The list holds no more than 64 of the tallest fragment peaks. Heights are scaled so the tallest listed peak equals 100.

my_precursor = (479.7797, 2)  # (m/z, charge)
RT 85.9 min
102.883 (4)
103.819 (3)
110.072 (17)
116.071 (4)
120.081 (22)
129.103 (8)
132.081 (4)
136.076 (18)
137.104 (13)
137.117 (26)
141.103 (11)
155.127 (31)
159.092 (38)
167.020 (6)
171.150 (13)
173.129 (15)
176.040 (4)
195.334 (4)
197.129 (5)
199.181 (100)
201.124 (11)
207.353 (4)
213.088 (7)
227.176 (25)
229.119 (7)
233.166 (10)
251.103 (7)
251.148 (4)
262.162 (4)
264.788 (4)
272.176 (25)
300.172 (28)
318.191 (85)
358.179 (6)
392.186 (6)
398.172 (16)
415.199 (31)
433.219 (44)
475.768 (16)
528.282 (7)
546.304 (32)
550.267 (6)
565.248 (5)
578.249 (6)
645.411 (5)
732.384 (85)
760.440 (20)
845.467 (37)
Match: LWDLLYK(+8) (99%)
Modifications: a heavy SILAC label on K7
Molecular formula: C42[13C]6H71N7[15N]2O11
Theoretical neutral mass: 957.5415 Da
Explained intensity: 37%
Bonds covered: 6 of 6
Taxon: Homo sapiens
Neutral mass: 957.545 Da
Annotation:
- 155.13: y_1
- 318.19: y_2
- 845.47: y_6
- 300.17: b_2
- 415.20: b_3
- 528.28: b_4
- 137.12: y_1-H2O
- 272.18: a_2
- 136.08: immonium Y
- 159.09: immonium W

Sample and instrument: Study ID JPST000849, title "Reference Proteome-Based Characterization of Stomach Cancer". The sample is from Homo sapiens. Conditions of this sample: strain: SNU-16; material: cells; health: stomach cancer; fraction: fraction 6. Proteins were proteolysed with trypsin. Instrument used: Q Exactive. Fragmentation used: HCD.